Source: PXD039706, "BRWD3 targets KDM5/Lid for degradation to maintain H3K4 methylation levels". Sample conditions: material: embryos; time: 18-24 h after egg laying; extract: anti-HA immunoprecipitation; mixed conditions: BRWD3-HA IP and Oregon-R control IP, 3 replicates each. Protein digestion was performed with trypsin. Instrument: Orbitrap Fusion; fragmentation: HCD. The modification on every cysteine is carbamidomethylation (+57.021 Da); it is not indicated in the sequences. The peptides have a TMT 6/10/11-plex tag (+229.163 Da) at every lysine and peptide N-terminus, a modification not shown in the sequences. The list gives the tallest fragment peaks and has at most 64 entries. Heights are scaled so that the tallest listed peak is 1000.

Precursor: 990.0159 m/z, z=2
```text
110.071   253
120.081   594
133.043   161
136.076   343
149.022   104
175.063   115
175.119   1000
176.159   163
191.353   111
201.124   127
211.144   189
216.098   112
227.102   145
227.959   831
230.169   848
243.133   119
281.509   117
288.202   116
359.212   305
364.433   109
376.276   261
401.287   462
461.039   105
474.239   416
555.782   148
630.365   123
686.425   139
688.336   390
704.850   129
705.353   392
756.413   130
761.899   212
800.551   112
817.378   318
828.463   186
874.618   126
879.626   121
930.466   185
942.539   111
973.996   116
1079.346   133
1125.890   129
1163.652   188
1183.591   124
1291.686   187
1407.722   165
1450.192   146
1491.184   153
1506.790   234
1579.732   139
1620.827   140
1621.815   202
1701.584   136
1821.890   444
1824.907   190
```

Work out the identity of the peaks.
imm. F (120.081), y1 (175.119), whole tag (230.169), y2 (288.202), b1 (359.212), y3 (401.287), b2 (474.239), y6 (686.425), b4 (688.336), b5 (817.378), b6 (930.466), y11 (1291.686), y14 (1620.827)

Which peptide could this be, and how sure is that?
EDVDELSFEIGDLIR (0.99)

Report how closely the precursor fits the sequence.
The m/z should be 990.0122 in theory, so the error is +3.8 ppm.

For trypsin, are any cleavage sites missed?
Missed cleavages: none.